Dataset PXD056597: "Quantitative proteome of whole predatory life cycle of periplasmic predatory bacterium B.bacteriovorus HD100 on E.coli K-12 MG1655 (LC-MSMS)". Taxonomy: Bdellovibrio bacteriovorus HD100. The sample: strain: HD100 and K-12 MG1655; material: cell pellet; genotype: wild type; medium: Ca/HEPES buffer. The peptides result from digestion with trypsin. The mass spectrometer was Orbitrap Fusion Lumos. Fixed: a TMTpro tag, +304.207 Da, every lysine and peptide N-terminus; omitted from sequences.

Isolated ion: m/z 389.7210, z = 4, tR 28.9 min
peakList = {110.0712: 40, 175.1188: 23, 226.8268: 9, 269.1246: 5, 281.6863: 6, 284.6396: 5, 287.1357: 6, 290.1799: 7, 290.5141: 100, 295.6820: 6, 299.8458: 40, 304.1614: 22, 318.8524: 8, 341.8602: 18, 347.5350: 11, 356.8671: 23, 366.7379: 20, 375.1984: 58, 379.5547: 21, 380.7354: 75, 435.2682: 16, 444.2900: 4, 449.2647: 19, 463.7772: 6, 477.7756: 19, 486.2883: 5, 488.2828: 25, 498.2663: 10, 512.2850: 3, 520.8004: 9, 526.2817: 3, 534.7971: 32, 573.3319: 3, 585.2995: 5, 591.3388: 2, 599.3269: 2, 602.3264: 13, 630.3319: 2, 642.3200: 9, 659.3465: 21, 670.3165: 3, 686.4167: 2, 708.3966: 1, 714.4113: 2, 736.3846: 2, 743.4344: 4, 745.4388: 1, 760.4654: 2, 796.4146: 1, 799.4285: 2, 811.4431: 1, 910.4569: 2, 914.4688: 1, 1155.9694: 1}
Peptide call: REIGHGNLAER (confidence 99%)
Formula: C59[13C]7H111N21[15N]2O20 | Calculated mass: 1554.8551 Da | Precursor mass error: -0.1 ppm | Intensity explained: 63% | Source protein: Polyribonucleotide nucleotidyltransferase (pnp, Q6MMS2) | Protein's organism: Bdellovibrio bacteriovorus | Neutral mass: 1554.855 Da | Order not shown by the fragments: R1-E2, I3-G4
Peak labels:
mz,ion
110.07,imm(H)
175.12,y1
287.14,y2-NH3
295.68,b2²⁺
299.85,b5³⁺
304.16,y2
318.85,b6³⁺
356.87,b7³⁺
375.20,y3
380.74,b4²⁺
449.26,b5²⁺
477.78,b6²⁺
488.28,y4
526.28,b7-NH3²⁺
534.80,b7²⁺
573.33,b2-NH3
585.30,y5-NH3
591.34,b8²⁺
602.33,y5
642.32,y6-NH3
659.35,y6
686.42,b3-NH3
743.43,b4-NH3
760.47,b4